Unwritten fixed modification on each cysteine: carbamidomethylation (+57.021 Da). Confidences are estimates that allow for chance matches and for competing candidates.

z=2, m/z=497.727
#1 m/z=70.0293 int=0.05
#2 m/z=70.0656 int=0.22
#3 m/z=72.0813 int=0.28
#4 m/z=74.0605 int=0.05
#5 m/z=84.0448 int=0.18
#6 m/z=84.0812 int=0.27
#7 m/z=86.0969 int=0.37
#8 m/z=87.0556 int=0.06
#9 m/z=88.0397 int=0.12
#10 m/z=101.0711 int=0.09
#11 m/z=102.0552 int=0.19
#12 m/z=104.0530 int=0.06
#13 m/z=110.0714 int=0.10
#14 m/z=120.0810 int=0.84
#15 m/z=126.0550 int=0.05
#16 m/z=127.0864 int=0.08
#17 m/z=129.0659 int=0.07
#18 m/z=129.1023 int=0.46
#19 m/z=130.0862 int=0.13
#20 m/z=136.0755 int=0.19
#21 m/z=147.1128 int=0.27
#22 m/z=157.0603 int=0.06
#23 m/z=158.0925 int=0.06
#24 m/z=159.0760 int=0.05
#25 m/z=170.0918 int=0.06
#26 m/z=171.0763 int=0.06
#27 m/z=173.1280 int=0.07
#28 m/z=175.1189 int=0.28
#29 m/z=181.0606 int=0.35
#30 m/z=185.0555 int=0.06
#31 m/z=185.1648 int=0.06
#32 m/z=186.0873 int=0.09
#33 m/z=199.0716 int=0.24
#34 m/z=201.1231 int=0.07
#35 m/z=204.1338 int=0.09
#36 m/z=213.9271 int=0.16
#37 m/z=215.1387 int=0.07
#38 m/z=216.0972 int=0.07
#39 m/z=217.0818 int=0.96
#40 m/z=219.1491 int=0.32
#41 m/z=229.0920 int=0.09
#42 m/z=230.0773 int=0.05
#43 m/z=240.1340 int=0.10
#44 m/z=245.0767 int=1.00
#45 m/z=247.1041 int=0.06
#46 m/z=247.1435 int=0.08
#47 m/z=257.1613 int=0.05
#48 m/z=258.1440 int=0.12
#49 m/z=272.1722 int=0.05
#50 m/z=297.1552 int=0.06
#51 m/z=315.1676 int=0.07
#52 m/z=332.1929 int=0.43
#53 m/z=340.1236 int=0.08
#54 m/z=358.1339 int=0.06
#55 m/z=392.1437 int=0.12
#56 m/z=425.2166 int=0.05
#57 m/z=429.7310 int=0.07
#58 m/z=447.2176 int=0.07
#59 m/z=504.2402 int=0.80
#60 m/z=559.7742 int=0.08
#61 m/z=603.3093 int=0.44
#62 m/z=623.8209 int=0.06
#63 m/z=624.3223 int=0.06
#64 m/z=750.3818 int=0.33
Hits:
1. DEFVGDGQK - almost certain
Modified residues: none; Elemental formula: C42H63N11O17; Monoisotopic mass: 993.4403 Da; Cleavages seen: 6 of 8; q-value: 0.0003; From protein: MAGUK p55 subfamily member 4 (Mpp4, Q6P7F1); Residues: 364-372; Measured neutral mass: 993.439 Da
Interpreted peaks: 72.0813 Imm-V, 84.0448 Imm-E-H2O, 84.0812 Imm-K-NH3, 88.0397 a1, 101.0711 Imm-Q, 102.0552 Imm-E, 120.0810 Imm-F, 129.1023 y1-H2O, 130.0862 y1-NH3, 147.1128 y1, 158.0925 GQ-CO internal, 186.0873 GQ internal, 217.0818 a2, 219.1491 FV-CO internal, 230.0773 GDG internal, 245.0767 b2, 247.1435 FV internal, 257.1613 y2-H2O, 258.1440 y2-NH3, 315.1676 y3-NH3, 332.1929 y3, 358.1339 GDGQ internal, 392.1437 b3, 447.2176 y4, 504.2402 y5, 603.3093 y6, 750.3818 y7

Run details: Species listed for the study: Bos taurus and Mus musculus. The sample: material: retina serial section; section number: 6. Peptides were produced with trypsin as the protease. Tandem mass spectra were obtained on Q Exactive HF by means of HCD fragmentation.